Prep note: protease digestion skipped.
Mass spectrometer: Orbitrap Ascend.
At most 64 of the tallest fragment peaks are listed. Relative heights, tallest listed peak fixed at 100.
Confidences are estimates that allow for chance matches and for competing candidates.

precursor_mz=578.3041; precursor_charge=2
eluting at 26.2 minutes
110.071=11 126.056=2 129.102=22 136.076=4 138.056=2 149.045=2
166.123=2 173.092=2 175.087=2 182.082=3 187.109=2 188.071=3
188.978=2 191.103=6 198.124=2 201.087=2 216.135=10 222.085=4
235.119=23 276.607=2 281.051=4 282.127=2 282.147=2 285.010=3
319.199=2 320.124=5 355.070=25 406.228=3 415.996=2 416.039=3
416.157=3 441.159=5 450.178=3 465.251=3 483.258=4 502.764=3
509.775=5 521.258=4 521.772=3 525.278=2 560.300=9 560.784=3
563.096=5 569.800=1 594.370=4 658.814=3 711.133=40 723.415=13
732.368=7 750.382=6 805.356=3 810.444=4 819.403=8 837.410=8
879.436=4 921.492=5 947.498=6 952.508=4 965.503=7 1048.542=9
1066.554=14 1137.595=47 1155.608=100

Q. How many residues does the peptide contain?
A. 11 residues.

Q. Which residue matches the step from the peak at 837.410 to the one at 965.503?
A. Gap 128.093: lysine (K), residue mass 128.095.

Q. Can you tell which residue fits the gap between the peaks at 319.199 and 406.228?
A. gap=87.029; residue=serine (S); residue mass=87.032

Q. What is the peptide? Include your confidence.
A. HPTDVSISKTA
How sure: near certain, 99%

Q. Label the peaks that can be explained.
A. immonium H (110.071), y2-18 (173.092), y2 (191.103), b2 (235.119), y3 (319.199), y4 (406.228), b9^2+ (483.258), y10^2+ (509.775), b7-18 (732.368), b7 (750.382), b8-18 (819.403), b8 (837.410), y9 (921.492), b9-18 (947.498), b9 (965.503), b10-18 (1048.542), b10 (1066.554), parent (1155.608)

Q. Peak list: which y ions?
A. y2, y3, y4, y9 and y10.

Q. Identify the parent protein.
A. Transforming acidic coiled-coil-containing protein 2 (TACC2, O95359), residues 2714 to 2724.

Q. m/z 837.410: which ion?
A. What appears at m/z 837.410 is b8, namely the first 8 residues (HPTDVSIS), charge 1+.

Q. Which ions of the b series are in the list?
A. b2, b7, b8, b9 and b10.